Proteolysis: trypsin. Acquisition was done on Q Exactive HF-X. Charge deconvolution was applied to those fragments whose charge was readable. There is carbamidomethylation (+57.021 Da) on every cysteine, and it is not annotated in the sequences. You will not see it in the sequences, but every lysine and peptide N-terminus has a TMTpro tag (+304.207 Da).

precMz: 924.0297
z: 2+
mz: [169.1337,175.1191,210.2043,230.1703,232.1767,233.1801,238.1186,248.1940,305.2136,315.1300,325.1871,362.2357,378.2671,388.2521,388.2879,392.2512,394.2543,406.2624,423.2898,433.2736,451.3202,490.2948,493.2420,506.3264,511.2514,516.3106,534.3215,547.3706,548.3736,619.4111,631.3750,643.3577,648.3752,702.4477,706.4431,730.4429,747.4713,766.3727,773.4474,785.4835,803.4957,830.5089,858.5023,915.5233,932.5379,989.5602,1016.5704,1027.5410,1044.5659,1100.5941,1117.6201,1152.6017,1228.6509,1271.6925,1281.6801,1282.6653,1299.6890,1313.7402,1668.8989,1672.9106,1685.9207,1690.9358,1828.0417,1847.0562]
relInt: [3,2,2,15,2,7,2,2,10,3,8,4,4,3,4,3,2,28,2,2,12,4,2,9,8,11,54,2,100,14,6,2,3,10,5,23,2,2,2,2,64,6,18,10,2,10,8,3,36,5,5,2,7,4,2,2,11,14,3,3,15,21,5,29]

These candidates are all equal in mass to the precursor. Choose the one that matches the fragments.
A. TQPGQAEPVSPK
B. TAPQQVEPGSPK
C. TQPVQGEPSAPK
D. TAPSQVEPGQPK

Chosen: C (TQPVQGEPSAPK). Matched b and y ions by option: 8 for A, 4 for B, 18 for C and 5 for D.

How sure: firm, 99%
Matched peaks:
m/z 548.3736: y2
m/z 803.4957: y5
m/z 534.3215: b2
m/z 1044.5659: b7
m/z 1847.0562: precursor
m/z 406.2624: b1
m/z 730.4429: b4
m/z 858.5023: b5
m/z 1313.7402: y10
m/z 619.4111: y3
m/z 451.3202: y1
m/z 1299.6890: b10
m/z 516.3106: b2-H2O
m/z 702.4477: a4
m/z 989.5602: y7
m/z 305.2136: tag ion
m/z 915.5233: b6
m/z 506.3264: a2
m/z 1016.5704: a7
m/z 325.1871: int. QPV
m/z 511.2514: int. PVQGE
m/z 1228.6509: b9
m/z 830.5089: a5
m/z 631.3750: b3
m/z 1100.5941: y8-NH3
m/z 1117.6201: y8
m/z 706.4431: y4
m/z 378.2671: a1
m/z 1271.6925: a10
m/z 315.1300: int. QGE
m/z 1027.5410: b7-NH3
m/z 785.4835: y5-H2O
m/z 932.5379: y6
m/z 1281.6801: b10-H2O
m/z 1282.6653: b10-NH3